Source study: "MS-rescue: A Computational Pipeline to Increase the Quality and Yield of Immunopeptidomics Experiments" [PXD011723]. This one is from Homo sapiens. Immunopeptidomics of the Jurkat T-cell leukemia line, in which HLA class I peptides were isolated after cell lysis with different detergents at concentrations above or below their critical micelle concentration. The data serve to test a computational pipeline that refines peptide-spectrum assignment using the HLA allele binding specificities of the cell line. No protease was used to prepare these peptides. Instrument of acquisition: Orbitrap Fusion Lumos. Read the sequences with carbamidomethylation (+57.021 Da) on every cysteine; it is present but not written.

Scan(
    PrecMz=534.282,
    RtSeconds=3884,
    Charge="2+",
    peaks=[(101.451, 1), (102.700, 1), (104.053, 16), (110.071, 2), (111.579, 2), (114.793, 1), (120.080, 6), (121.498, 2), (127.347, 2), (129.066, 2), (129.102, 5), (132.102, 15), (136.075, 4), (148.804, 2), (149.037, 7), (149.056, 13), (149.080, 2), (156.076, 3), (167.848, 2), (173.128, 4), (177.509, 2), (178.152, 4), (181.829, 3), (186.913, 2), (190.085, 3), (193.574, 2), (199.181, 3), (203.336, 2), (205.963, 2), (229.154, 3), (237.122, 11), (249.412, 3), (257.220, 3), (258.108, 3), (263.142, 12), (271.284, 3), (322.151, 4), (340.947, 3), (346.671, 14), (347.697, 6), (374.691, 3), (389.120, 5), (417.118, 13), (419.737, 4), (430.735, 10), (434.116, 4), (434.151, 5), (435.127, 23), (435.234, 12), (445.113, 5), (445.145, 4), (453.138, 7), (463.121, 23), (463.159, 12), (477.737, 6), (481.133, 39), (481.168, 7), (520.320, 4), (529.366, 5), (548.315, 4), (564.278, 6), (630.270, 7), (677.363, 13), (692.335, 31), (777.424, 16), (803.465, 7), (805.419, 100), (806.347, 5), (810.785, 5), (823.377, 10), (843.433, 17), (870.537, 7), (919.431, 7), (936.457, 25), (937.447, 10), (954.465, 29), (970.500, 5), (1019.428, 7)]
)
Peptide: IPSHLEQML
Chance of being right: 0.99
PTMs: none
Molecular formula: C47H78N12O14S
Monoisotopic mass: 1066.5481 Da
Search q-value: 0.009
Stretches of unproven order: P2-H4
Assigned peaks: 104.053 imm. M | 110.071 imm. H | 132.102 y1 | 263.142 y2 | 322.151 PSH internal | 435.234 b4 | 477.737 y8^2 | 520.320 a5 | 548.315 b5 | 564.278 PSHLE internal | 677.363 b6 | 692.335 PSHLEQ internal | 777.424 a7 | 805.419 b7 | 919.431 b8-NH3 | 936.457 b8 | 937.447 y8-NH3 | 954.465 y8